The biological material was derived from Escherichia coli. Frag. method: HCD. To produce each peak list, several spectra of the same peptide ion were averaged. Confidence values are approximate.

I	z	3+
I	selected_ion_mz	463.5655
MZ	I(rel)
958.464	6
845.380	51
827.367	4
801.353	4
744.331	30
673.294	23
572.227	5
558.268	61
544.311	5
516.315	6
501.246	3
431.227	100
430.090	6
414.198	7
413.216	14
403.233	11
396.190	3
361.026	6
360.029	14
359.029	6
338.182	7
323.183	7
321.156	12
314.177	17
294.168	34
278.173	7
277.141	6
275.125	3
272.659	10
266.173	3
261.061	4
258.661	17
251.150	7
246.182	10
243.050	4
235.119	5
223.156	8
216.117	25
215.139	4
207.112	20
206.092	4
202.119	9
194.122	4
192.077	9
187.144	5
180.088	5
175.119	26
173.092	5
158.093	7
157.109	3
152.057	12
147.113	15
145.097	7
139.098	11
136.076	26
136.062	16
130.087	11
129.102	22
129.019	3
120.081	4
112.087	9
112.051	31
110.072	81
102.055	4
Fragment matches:
175.119  y1 +R
338.182  y2 +Y
501.246  y3 +Y
558.268  y4 +G
673.294  y5 +D
744.331  y6 +A
845.380  y7 +T
958.464  y8 +I
294.168  b2 +RH
431.227  b3 +H
216.117  b3++
544.311  b4 +I
272.659  b4++
323.183  b5++ +T
157.109  y1-H2O
158.093  y1-NH3
321.156  y2-NH3
827.367  y7-H2O
277.141  b2-NH3
413.216  b3-H2O
414.198  b3-NH3
207.112  b3-H2O++
314.177  b5-H2O++
266.173  a2
403.233  a3
516.315  a4
145.097  internal TA-CO
173.092  internal TA
187.144  internal IT-CO
215.139  internal IT
223.156  internal HI-CO
251.150  internal HI
275.125  internal HH
110.072  immonium H
112.087  immonium R-NH3
136.076  immonium Y
Peptide: RHHITADGYYR
Assignment confidence: very high, 99%
Close rivals: none
Bond coverage: 9 of 10; Protein match: Large ribosomal subunit protein bL32 (rpmF, P0A7N4); Order not shown by the fragments: R1-H2